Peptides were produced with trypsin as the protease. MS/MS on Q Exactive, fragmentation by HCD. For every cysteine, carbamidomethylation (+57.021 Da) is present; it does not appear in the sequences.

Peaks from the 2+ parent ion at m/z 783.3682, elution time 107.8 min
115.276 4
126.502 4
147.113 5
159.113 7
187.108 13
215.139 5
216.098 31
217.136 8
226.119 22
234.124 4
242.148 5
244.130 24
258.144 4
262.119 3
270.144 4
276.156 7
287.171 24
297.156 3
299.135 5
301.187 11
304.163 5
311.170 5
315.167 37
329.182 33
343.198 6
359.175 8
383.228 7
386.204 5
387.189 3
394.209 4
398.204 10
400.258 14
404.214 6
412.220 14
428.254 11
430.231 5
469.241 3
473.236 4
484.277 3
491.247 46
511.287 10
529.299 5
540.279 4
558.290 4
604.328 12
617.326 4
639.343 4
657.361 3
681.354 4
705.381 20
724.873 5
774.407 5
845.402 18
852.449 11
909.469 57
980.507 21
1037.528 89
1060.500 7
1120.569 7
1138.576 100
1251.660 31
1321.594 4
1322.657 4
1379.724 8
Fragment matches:
  304.163 y2 +ER
  845.402 y7
  1060.500 y9 +SQ
  1321.594 y11 +NF
  359.175 b3 +MIN
  217.136 a2
Possible identities:
1) MINFSQPDTIDER - 0.90
Chemical formula: C66H104N18O24S
Monoisotopic mass: 1564.7192 Da
Error: +1.7 ppm
Intensity explained: 6%
Backbone bonds with an ion: 5 of 12
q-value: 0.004
Protein match: Plastin-1 (PLS1, P19179)
Protein's organism: Gallus gallus
Observed mass: 1564.722 Da
Further peaks fit a co-eluting peptide: VSGALTGAGFTISQEK [z=2] - y1 147.113, b2 187.108, b3 244.130, y2 276.156, b4 315.167, y3 404.214, b5 428.254, y4 491.247, b6 529.299, y5 604.328, b8 657.361, y6 705.381, y7 852.449, y8 909.469, y9 980.507, y10 1037.528, y11 1138.576, y12 1251.660, y14 1379.724